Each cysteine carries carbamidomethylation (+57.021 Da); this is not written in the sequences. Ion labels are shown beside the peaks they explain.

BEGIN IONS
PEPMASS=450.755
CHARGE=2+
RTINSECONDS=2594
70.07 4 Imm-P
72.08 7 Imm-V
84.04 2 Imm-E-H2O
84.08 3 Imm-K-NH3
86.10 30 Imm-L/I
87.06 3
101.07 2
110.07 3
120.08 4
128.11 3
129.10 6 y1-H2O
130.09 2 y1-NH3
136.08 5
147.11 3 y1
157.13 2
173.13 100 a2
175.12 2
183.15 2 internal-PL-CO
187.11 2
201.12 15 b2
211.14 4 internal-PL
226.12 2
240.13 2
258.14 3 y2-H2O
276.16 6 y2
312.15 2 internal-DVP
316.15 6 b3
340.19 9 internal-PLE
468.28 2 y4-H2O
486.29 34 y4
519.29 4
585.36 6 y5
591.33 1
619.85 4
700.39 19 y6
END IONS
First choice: SIDVPLEK (very strong)
Modified residues: none | Molecular formula: C40H69N9O14 | Calculated monoisotopic mass: 899.4964 Da | Explained intensity: 87% | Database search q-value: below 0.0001

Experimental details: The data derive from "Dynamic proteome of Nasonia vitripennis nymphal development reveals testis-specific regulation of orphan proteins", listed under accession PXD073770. Sample from Nasonia vitripennis. Digestion enzyme: trypsin. Note that the instrument was Q Exactive HF.